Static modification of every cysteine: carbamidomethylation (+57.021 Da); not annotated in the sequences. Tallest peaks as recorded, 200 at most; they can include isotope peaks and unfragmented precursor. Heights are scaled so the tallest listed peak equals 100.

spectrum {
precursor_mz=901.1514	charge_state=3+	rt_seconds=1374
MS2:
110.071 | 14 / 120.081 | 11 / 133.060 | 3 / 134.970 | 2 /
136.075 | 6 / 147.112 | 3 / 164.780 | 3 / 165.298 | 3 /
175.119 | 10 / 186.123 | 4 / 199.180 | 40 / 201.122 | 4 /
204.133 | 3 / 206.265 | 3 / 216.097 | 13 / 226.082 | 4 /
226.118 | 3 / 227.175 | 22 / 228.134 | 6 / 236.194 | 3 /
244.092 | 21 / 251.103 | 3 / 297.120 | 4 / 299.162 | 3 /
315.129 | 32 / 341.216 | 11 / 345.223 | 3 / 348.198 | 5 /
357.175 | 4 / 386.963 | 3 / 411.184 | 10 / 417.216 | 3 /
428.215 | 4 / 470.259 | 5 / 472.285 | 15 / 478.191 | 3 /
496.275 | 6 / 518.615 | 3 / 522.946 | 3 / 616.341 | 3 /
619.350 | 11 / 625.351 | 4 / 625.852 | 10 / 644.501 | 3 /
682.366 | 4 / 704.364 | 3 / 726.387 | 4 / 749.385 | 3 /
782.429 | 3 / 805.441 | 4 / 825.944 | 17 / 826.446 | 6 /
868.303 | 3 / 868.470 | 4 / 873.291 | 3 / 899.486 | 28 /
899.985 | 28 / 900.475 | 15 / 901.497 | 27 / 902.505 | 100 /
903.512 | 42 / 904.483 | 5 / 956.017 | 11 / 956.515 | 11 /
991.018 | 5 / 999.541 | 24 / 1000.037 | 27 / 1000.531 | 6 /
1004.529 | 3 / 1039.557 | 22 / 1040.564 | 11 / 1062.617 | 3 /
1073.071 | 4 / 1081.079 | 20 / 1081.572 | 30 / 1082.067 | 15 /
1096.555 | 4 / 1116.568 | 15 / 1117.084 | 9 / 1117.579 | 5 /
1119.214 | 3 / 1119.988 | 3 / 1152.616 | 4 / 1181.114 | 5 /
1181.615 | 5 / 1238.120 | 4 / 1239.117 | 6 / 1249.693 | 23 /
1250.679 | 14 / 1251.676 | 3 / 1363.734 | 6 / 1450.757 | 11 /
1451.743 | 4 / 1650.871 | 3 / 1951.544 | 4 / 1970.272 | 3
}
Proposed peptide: LLNEAYSLFSLSNPLHPSVFPSIR [secure, 99%]
Elemental formula: C126H193N31O35
Cleavages seen: 17 of 23
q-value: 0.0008
Source protein: Sphingosine-1-phosphate lyase (sglA, Q54RV9)
Location: 131-154
Organism: Dictyostelium discoideum
Measured neutral mass: 2700.432 Da
Residues whose order the peaks leave open: P14-L15, H16-P17, S18-V19, P21-I23
Marked peaks: 110.071 H immonium, 120.081 F immonium, 136.075 Y immonium, 175.119 y1, 199.180 a2, 201.122 int(SL), 216.097 int(NE-CO), 226.082 int(NE-H2O), 227.175 b2, 228.134 y4-NH3^2+, 244.092 int(NE), 315.129 int(NEA), 341.216 b3, 348.198 int(PLH), 357.175 int(LNE), 470.259 b4, 472.285 y4, 478.191 int(NEAY), 616.341 y11-H2O^2+, 619.350 y5, 625.351 y11^2+, 682.366 y12^2+, 704.364 b6, 782.429 y14^2+, 805.441 y7, 825.944 y15^2+, 826.446 y15^2+ M+1, 899.486 y16^2+, 899.985 y16^2+ M+1, 904.483 b8, 956.017 y17^2+, 956.515 y17^2+ M+1, 991.018 y18-NH3^2+, 999.541 y18^2+, 1000.037 y18^2+ M+1, 1000.531 y18^2+ M+2, 1039.557 y9, 1040.564 y9 M+1, 1081.079 y19^2+, 1081.572 y19^2+ M+1, 1082.067 y19^2+ M+2, 1116.568 y20^2+, 1181.114 y21^2+, 1181.615 y21^2+ M+1, 1238.120 y22^2+, 1249.693 y11, 1363.734 y12, 1450.757 y13, 1650.871 y15

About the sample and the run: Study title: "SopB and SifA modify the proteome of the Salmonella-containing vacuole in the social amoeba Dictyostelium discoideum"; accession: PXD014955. Species listed for the study: Dictyostelium discoideum and Salmonella enterica subsp. enterica serovar Typhimurium str. 14028S. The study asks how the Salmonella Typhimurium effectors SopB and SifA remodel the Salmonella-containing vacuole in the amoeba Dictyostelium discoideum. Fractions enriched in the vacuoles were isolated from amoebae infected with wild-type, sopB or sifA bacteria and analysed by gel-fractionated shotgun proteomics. Experimental condition: fraction: gel slice 5. Enzymatic digestion was performed using trypsin. Run on Q Exactive, fragmented with HCD.